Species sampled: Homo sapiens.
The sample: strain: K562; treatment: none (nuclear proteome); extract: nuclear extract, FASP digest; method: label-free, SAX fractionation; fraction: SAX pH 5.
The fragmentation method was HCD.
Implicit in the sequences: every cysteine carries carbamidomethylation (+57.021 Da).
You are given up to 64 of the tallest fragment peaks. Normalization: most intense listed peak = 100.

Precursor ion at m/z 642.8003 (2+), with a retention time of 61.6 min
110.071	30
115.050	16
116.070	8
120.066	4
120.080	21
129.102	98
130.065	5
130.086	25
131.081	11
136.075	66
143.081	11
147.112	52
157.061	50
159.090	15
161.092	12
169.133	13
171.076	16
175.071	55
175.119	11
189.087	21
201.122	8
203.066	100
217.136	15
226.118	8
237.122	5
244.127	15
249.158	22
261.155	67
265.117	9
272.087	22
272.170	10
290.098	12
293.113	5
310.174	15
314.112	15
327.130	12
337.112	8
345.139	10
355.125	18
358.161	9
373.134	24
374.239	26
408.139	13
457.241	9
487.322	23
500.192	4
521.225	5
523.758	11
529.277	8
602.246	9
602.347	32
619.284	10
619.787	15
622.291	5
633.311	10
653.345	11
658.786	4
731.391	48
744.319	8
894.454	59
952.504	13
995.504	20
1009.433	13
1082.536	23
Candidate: SDSTYEDLINK
Reliability: 99%
Modified residues: none | Matched intensity: 65% | Protein match: DNA (cytosine-5)-methyltransferase 1 (DNMT1, P26358) | Residues: 520-530 | Species: Homo sapiens | Measured neutral mass: 1283.586 Da | Order not fixed by the main ion series: S1-D2
Peak identities: 129.102 y1-H2O+ | 130.086 y1-NH3+ | 136.075 imm(Y) | 147.112 y1+ | 161.092 int(ST-CO) | 171.076 int(ST-H2O) | 175.071 a2+ | 189.087 int(ST) | 203.066 b2+ | 237.122 int(TY-CO) | 244.127 y2-NH3+ | 261.155 y2+ | 265.117 int(TY) | 272.087 b3-H2O+ | 290.098 b3+ | 293.113 int(YE) | 358.161 int(EDL) | 373.134 b4-H2O+ | 374.239 y3+ | 408.139 int(YED) | 487.322 y4+ | 521.225 int(YEDL) | 602.347 y5+ | 731.391 y6+ | 894.454 y7+ | 995.504 y8+ | 1082.536 y9+